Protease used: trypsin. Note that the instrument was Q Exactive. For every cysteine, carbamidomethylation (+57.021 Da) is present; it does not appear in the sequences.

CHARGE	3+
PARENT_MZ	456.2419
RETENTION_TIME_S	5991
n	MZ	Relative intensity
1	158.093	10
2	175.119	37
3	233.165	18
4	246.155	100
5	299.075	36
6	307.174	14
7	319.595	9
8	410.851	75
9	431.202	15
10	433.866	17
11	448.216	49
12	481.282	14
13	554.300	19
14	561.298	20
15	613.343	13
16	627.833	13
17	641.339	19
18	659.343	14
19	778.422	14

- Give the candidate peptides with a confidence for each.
  EYRPIFISDAR (very high, 99%)

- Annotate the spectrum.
  * 175.119 = y1
* 246.155 = y2
* 448.216 = y4
* 561.298 = y5
* 659.343 = b5
* 158.093 = y1-NH3
* 431.202 = b3-H2O
* 641.339 = b5-H2O